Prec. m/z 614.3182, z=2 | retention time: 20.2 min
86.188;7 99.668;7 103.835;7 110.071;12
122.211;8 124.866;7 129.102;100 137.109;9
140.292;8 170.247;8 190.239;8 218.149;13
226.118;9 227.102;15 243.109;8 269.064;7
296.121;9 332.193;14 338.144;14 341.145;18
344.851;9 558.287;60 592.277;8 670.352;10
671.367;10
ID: KNQGELPENAK [good, 90%]
Modifications: none
Formula: C51H86N16O19
From protein: Eukaryotic translation initiation factor 1A (TIF11, P38912)
Location: 104-114
Taxon: Saccharomyces cerevisiae
Observed mass: 1226.622 Da
Specificity: one end was not made by the enzyme
Identified fragments:
mz,ion
129.102,y1-H2O
218.149,y2
226.118,b2-NH3
332.193,y3
341.145,PEN internal
558.287,y5
670.352,b6
671.367,y6

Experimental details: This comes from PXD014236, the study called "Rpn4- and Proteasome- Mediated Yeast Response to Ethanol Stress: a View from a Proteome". The sample material stems from Saccharomyces cerevisiae. Cleavage enzyme: trypsin. Recorded on Q Exactive HF.